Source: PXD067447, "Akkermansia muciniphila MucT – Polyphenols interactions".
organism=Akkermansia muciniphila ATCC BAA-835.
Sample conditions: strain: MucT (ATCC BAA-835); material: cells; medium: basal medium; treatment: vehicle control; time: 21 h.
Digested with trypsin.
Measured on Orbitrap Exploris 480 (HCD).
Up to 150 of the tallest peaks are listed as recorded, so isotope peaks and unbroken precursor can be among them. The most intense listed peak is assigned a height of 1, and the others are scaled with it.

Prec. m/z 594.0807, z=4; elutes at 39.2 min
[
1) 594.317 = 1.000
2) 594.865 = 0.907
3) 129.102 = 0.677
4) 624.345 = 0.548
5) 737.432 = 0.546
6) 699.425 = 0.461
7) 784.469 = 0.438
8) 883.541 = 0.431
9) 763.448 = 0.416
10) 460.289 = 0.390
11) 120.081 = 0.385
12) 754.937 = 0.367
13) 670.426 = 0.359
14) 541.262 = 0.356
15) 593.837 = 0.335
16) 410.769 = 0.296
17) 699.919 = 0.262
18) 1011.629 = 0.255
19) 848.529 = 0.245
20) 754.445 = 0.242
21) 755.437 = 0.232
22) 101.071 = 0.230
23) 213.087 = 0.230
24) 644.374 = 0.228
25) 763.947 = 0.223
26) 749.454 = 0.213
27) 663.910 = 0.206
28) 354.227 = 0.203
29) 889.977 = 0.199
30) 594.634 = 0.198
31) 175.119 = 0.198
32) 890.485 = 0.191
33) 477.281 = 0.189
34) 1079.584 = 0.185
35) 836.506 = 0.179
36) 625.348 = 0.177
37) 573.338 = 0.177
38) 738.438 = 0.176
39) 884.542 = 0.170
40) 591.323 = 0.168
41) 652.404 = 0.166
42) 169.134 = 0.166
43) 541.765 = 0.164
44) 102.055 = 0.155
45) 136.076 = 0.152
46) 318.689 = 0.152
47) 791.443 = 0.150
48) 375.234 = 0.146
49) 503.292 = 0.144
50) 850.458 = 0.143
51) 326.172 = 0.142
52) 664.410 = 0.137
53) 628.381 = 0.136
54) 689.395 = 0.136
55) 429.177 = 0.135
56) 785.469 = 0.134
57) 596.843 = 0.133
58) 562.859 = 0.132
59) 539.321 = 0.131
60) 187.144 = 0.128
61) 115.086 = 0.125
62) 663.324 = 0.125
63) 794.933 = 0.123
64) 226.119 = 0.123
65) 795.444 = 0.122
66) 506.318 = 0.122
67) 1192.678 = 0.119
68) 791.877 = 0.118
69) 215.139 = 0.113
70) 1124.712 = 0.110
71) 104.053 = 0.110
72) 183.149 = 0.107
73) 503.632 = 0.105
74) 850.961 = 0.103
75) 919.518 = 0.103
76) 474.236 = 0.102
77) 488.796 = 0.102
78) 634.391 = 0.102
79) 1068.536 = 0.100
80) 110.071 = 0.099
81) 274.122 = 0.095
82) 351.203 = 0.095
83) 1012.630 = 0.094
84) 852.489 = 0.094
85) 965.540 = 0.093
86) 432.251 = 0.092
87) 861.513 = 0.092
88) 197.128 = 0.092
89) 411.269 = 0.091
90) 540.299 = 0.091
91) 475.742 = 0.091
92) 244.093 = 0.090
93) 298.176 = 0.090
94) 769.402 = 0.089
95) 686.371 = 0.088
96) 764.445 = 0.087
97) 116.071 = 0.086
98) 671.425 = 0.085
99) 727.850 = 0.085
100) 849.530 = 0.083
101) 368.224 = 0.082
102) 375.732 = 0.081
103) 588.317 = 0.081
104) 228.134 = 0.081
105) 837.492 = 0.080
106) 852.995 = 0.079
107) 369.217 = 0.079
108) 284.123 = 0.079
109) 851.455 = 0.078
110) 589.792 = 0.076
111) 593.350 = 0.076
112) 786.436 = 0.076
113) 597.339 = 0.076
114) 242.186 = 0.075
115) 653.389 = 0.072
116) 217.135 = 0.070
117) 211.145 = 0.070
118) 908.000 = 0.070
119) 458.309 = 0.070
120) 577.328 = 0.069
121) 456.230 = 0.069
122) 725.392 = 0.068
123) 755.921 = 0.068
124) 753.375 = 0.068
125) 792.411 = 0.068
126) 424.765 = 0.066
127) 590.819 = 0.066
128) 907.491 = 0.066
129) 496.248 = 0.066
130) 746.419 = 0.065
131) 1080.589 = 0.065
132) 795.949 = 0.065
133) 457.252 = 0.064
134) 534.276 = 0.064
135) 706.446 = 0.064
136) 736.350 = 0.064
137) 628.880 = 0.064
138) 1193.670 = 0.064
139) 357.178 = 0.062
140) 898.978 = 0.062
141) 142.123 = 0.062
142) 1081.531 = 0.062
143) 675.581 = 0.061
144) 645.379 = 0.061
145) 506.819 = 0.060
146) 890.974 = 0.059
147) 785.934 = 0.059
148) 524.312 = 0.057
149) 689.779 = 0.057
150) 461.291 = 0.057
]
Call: LTYKAPQ[-17.0265]PDAIINEVIFSSRK
Conf.: fair
Fragment assignments:
- imm(E), 102.055
- imm(F), 120.081
- y1-H2O, 129.102
- imm(Y), 136.076
- a2, 187.144
- b2-H2O, 197.128
- b2, 215.139
- int PDA, 284.123
- int INE, 357.178
- y6++, 369.217
- y4, 477.281
- y9++, 540.299
- b5, 577.328
- y10-NH3++, 588.317
- b11++, 591.323
- y10++, 596.843
- y5, 624.345
- y5 13C, 625.348
- y11-H2O++, 644.374
- y11++, 653.389
- y6, 737.432
- y6 13C, 738.438
- y13++, 746.419
- b14++, 769.402
- y14-H2O++, 785.934
- y14-NH3++, 786.436
- y14++, 794.933
- y7, 836.506
- y15++, 850.458
- y15++ 13C, 850.961
- y16-H2O++, 889.977
- y16-H2O++ 13C, 890.485
- y16++, 898.978
- y8, 965.540
- b10, 1068.536
- y9, 1079.584
- y9 13C, 1080.589
- y10, 1192.678